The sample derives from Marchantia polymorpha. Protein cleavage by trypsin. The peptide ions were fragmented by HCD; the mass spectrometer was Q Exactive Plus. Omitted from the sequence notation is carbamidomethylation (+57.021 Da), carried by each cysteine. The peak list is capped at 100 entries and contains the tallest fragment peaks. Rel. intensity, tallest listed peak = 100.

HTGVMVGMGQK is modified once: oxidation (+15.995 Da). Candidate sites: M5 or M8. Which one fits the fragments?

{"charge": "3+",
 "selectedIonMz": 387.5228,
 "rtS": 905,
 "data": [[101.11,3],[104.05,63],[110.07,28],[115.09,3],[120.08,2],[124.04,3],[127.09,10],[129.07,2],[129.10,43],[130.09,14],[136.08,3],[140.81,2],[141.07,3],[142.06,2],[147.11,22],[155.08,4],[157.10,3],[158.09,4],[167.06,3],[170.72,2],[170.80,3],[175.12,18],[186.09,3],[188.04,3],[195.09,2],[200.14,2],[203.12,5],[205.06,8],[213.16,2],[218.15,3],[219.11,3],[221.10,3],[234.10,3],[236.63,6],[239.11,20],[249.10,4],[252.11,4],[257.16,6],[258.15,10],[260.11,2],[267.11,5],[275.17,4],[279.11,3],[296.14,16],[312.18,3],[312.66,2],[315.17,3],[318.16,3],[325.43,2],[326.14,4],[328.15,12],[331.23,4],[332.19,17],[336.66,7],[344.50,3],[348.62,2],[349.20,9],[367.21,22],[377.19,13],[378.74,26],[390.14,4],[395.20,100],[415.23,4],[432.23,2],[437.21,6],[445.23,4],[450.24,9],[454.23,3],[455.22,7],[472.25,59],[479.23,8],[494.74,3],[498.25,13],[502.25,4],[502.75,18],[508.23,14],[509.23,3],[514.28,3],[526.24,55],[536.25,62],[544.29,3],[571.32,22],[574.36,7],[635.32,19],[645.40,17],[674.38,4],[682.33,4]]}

Agreement with b5 at 526.24, y5 at 536.25 and y6 at 635.32 is found for M8 but not for M5. Result: site M8, HTGVMVGM(ox)GQK.

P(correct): 0.99
Identified fragments: 147.11 is y1, 275.17 is y2, 332.19 is y3, 479.23 is y4, 536.25 is y5, 635.32 is y6, 318.16 is y6^2, 239.11 is b2, 296.14 is b3, 395.20 is b4, 526.24 is b5, 682.33 is b7, 129.10 is y1-18, 130.09 is y1-17, 257.16 is y2-18, 258.15 is y2-17, 315.17 is y3-17, 415.23 is y4-64, 472.25 is y5-64, 260.11 is y5-17^2, 571.32 is y6-64, 221.10 is b2-18, 377.19 is b4-18, 508.23 is b5-18, 367.21 is a4, 498.25 is a5, 157.10 is internal GV, 158.09 is internal GQ-28, 186.09 is internal GQ, 205.06 is internal GM(ox), 390.14 is internal GM(ox)GQ, 101.11 is Imm-K, 104.05 is Imm-M, 110.07 is Imm-H